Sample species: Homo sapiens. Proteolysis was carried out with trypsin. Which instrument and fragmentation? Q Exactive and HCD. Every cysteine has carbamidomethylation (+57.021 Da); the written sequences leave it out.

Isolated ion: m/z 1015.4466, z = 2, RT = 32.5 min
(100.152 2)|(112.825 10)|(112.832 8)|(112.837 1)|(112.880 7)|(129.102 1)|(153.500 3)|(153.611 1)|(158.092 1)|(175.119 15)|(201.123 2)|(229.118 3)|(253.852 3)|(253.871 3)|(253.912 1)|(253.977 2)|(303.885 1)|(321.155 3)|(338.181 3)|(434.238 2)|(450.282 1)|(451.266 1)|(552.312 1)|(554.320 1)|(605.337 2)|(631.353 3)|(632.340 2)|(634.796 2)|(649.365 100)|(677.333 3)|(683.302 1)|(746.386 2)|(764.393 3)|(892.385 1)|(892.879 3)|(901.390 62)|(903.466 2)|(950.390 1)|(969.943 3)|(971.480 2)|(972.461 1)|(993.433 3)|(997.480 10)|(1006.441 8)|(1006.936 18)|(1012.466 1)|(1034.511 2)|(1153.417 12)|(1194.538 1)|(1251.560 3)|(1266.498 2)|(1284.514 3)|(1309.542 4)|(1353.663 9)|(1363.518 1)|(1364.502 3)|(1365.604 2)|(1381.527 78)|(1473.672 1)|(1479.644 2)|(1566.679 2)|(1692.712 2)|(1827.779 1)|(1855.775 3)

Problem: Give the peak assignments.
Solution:
y1-NH3+: 158.09
y1+: 175.12
a2+: 201.12
b2+: 229.12
y2-NH3+: 321.16
y2+: 338.18
y3-NH3+: 434.24
y3+: 451.27
y4+: 552.31
y5-H2O+: 631.35
y5-NH3+: 632.34
y10++: 634.80
y5+: 649.37
y11-NH3++: 683.30
y6-H2O+: 746.39
y6+: 764.39
y15-H2O++: 892.39
y15-NH3++: 892.88
y15++: 901.39
y7-NH3+: 903.47
y16-NH3++: 950.39
parent-H2O++: 1006.44
parent-NH3++: 1006.94
y8-NH3+: 1034.51
y9-NH3+: 1194.54
y10-NH3+: 1251.56
b11+: 1266.50
b12-H2O+: 1363.52
b12-NH3+: 1364.50
y11-NH3+: 1365.60
b12+: 1381.53
y12-NH3+: 1479.64
y13-NH3+: 1566.68
b15+: 1692.71
a16+: 1827.78
b16+: 1855.78

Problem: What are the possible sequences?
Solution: IDMSSNNGCMRDPTLYR (very strong, 99%)

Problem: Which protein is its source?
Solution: Bifunctional glutamate/proline--tRNA ligase (EPRS1, P07814), residues 342 to 358.

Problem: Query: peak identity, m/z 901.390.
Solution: The peak at m/z 901.390 comes from y15++, that is, the last 15 residues (MSSNNGCMRDPTLYR), charge 2+.

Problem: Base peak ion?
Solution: m/z 649.365 is identified as y5+, representing the last 5 residues (PTLYR), charge 1+.